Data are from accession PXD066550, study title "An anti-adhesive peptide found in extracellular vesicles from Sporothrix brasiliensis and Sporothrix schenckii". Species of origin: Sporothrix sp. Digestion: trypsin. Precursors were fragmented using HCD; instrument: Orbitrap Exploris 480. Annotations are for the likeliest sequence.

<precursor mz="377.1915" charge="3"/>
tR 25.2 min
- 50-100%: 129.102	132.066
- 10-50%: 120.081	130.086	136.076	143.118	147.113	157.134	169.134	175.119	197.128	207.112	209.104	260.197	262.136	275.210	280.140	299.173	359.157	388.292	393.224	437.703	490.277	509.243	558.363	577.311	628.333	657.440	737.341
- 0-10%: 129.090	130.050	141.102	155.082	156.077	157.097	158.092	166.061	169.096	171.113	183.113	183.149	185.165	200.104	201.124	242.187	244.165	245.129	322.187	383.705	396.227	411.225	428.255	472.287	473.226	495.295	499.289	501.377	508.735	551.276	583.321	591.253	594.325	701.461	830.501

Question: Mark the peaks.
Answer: 175.119 (y1); 322.187 (y2); 490.277 (y4); 577.311 (y5); 437.703 (y7^2+); 473.226 (y8^2+); 508.735 (y9^2+); 393.224 (b4); 737.341 (b7); 158.092 (y1-NH3); 157.134 (a2); 280.140 (int AAH); 120.081 (immonium F)

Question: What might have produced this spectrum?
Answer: LAAHC[+57.0215]SPAFR [confident]

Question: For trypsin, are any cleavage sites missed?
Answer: Count: 0.

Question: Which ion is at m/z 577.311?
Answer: m/z 577.311 is identified as y5, representing the last 5 residues (SPAFR), charge 1+.